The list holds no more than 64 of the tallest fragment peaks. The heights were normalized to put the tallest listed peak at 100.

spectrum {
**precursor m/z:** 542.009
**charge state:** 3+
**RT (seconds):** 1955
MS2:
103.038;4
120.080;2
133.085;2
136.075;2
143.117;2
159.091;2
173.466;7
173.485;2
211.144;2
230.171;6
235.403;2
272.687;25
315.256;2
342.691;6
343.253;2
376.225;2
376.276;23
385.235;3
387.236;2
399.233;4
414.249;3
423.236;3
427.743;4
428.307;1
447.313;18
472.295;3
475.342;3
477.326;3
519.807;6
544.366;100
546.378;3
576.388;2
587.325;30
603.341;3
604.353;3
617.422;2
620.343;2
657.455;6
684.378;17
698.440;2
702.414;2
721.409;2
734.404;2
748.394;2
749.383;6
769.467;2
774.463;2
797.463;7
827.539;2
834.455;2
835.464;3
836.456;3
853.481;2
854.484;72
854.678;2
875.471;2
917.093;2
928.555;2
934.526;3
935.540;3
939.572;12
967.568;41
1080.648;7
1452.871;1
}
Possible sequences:
  [TMT6plex]-IEDPIGLLPAK[TMT6plex] [99%]
Molecular formula: C70[13C]8H132N14[15N]2O20
Theoretical neutral mass: 1623.0013 Da
Matched intensity: 76%
Bond coverage: 10 of 10
Stretches of unproven order: none
Peak identities:
mz,ion
211.14,int(PI)
230.17,cleaved tag
272.69,y(3)^2
315.26,a(1)
343.25,b(1)
376.28,y(1)
447.31,y(2)
472.30,b(2)
544.37,y(3)
587.33,b(3)
657.46,y(4)
684.38,b(4)
769.47,a(5)
797.46,b(5)
854.48,b(6)
939.57,a(7)
967.57,b(7)
1080.65,b(8)

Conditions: Sample: Chlamydomonas reinhardtii. Recorded for this sample: material: extracellular vesicles from culture medium. Protease for the digest: trypsin. Acquisition details: instrument Orbitrap Fusion, fragmentation HCD.